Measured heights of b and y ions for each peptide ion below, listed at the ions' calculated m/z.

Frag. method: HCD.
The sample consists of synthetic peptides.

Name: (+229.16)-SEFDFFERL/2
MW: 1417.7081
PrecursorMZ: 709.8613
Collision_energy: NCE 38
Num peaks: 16
132.102 2 y1
288.203 24 y2
317.202 12 b1
417.246 4 y3
446.245 19 b2
564.314 4 y4
593.313 8 b3
644.314 14 b8++
708.340 100 b4
711.382 54 y5
826.409 4 y6
855.409 35 b5
973.478 7 y7
1002.477 13 b6
1102.520 4 y8
1131.520 11 b7

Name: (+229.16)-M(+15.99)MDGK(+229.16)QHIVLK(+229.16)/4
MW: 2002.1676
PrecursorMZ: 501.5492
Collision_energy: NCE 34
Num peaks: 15
376.276 35 y1
419.789 4 y5++
434.895 54 b7+++
460.975 10 y8+++
472.590 16 b8+++
489.360 70 y2
505.612 9 b9+++
519.280 17 b5++
583.309 59 b6++
588.428 100 y3
623.273 6 b3
651.839 32 b7++
701.512 14 y4
708.381 1 b8++
838.571 1 y5

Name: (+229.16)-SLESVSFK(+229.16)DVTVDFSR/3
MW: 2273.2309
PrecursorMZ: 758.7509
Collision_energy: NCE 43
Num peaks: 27
175.119 45 y1
262.151 8 y2
312.161 2 y5++
317.202 37 b1
409.219 100 y3
430.286 17 b2
524.246 9 y4
559.329 27 b3
623.315 4 y5
646.361 27 b4
648.361 4 y9++
668.897 4 b8++
721.896 2 y10++
724.362 6 y6
726.411 25 b9++
745.429 12 b5
765.412 3 y11++
775.945 4 b10++
823.431 23 y7
826.469 4 b11++
832.461 10 b6
858.462 2 y13++
933.517 8 b13++
938.458 6 y8
979.530 4 b7
1050.567 2 b15++
1295.716 3 y9

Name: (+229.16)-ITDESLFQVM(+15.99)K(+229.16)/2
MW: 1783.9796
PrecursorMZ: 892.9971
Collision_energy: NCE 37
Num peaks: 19
343.254 65 b1
376.276 60 y1
444.302 23 b2
523.311 9 y2
559.329 100 b3
622.380 8 y3
688.371 45 b4
750.438 4 y4
775.404 68 b5
888.488 65 b6
897.507 5 y5
1010.591 2 y6
1035.556 51 b7
1163.615 61 b8
1226.665 3 y8
1262.683 22 b9
1341.692 1 y9
1409.718 2 b10
1442.740 2 y10

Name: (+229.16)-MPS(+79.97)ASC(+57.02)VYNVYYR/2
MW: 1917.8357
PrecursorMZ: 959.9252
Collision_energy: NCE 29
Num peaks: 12
175.119 12 y1
338.182 4 y2
361.211 100 b1
458.263 2 b2
501.246 6 y3
696.299 2 b4
714.357 2 y5
877.420 7 y6
1042.430 2 b7
1136.519 3 y8
1223.551 6 y9
1294.589 8 y10

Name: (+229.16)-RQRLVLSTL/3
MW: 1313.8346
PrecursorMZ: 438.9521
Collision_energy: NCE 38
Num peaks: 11
132.102 100 y1
193.639 7 b1++
233.150 37 y2
335.719 33 b3++
392.261 23 b4++
401.263 53 y7++
441.795 90 b5++
498.337 70 b6++
532.334 10 y5
541.853 60 b7++
592.377 13 b8++